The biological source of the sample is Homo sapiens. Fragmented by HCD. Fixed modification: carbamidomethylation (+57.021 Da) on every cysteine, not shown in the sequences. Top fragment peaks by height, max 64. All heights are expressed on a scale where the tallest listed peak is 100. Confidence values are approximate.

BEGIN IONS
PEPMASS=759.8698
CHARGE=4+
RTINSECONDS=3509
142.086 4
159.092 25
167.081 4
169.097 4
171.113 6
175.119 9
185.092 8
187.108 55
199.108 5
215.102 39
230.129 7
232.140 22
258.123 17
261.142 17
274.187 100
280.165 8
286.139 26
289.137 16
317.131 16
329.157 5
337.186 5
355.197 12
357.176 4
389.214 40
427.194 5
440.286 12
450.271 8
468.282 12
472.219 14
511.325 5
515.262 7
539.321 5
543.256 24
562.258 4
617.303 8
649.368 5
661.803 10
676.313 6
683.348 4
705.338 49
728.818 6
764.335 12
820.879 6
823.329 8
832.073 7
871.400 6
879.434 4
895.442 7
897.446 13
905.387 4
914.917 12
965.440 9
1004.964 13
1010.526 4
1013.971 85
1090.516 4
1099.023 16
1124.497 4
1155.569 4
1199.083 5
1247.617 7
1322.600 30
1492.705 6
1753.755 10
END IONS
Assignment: DVAWAPSIGLPTSTIASCSQ[Deamidated]DGRVFIWT - fairly confident, 90%
Calculated monoisotopic mass: 3035.4699 Da
Mass error: -6.5 ppm
Bond coverage: 15 of 27
Protein: Protein SEC13 homolog (SEC13, P55735)
Residues: 217-244
Species: Homo sapiens
Precursor neutral mass: 3035.450 Da
Fragment matches: 159.092 is Imm-W | 167.081 is internal-PS-H2O | 169.097 is internal-AP | 171.113 is internal-VA | 185.092 is internal-PS | 187.108 is a2 | 199.108 is internal-PT | 215.102 is b2 | 230.129 is internal-AW-CO | 258.123 is internal-AW | 286.139 is b3 | 329.157 is internal-AWA | 355.197 is internal-PSIG | 468.282 is internal-PSIGL | 472.219 is b4 | 543.256 is b5 | 676.313 is y11-H2O^2 | 728.818 is y12^2 | 764.335 is y13^2 | 820.879 is y14^2 | 871.400 is y15^2 | 879.434 is b9-H2O | 897.446 is b9 | 914.917 is y16^2 | 965.440 is y17^2 | 1004.964 is y18-H2O^2 | 1010.526 is b10 | 1013.971 is y18^2 | 1090.516 is y20-NH3^2 | 1099.023 is y20^2 | 1155.569 is y21^2 | 1199.083 is y22^2 | 1247.617 is y23^2